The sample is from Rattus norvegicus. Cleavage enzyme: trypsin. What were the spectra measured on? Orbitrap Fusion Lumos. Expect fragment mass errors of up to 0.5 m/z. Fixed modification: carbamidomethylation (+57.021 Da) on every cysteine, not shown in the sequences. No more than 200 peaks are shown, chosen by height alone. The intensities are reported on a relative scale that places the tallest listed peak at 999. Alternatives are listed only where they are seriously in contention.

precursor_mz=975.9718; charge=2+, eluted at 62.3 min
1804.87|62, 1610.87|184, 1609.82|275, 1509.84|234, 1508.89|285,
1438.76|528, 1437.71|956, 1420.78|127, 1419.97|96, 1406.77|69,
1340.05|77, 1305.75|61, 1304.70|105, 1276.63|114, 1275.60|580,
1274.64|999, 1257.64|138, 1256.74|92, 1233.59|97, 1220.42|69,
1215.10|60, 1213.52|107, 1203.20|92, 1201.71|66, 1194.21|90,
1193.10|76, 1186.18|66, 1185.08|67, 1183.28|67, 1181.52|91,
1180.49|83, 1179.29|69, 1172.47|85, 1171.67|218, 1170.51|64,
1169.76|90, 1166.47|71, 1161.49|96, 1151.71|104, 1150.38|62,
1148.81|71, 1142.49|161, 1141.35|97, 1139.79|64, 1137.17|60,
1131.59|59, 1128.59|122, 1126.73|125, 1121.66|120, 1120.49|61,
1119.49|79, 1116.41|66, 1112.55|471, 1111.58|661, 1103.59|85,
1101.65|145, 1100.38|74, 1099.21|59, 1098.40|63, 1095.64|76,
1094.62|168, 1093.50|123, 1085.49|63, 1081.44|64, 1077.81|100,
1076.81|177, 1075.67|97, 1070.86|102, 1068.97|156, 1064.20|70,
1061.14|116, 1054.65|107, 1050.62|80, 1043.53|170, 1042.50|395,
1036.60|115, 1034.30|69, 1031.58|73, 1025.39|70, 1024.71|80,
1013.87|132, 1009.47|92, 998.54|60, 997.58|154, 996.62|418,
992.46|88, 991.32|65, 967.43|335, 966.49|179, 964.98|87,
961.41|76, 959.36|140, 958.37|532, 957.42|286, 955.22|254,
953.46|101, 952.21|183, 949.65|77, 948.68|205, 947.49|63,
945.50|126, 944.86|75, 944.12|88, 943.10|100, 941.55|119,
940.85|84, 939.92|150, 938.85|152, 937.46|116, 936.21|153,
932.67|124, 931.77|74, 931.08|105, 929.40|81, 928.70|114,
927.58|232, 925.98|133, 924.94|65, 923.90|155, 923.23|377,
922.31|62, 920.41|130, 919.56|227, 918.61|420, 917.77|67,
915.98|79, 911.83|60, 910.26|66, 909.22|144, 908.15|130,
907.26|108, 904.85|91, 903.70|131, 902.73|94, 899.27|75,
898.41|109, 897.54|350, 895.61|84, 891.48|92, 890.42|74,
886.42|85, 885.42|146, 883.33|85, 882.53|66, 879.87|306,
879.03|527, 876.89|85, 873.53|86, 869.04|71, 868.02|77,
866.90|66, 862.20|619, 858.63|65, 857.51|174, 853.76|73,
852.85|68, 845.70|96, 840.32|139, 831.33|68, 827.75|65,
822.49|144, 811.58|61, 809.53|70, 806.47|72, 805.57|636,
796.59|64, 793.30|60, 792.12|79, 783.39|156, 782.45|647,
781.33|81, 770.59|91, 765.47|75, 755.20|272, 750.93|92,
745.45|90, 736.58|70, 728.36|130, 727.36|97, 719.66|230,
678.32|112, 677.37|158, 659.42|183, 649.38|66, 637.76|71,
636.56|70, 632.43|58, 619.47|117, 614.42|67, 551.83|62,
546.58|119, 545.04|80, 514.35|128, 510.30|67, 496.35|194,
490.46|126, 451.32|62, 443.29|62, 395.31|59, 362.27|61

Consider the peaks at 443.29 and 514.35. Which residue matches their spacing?
The observed gap, 71.06, agrees with the residue mass of alanine (A), 71.04.

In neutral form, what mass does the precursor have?
M = (m/z − 1.00728) × 2 = 1949.929 Da.

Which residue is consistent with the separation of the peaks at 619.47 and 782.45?
That is a gap of 162.98, so it matches tyrosine (Y) (residue mass 163.06).

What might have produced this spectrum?
DLLTAYYDVDYEKNTK - 99%

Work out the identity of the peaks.
y3 362.27 | b4 443.29 | b5-H2O 496.35 | b5 514.35 | y5 619.47 | a6 649.38 | b6-H2O 659.42 | b6 677.37 | y6-NH3 765.47 | y6 782.45 | y6 isotope 783.39 | y13^2+ 805.57 | b7-H2O 822.49 | b7 840.32 | y14^2+ 862.20 | y7 897.54 | y7 isotope 898.41 | y15^2+ 918.61 | precursor-H2O^2+ 967.43 | y8 996.62 | y8 isotope 997.58 | b9-H2O 1036.60 | b9 1054.65 | y9 1111.58 | y9 isotope 1112.55 | y10-NH3 1257.64 | y10 1274.64 | y10 isotope 1275.60 | y11 1437.71 | y11 isotope 1438.76 | y13 1609.82 | y13 isotope 1610.87 | b15 1804.87

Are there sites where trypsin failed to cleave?
1, C-terminal to K13.

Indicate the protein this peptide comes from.
Protein disulfide-isomerase A3 (Pdia3, P11598), residues 259 to 274.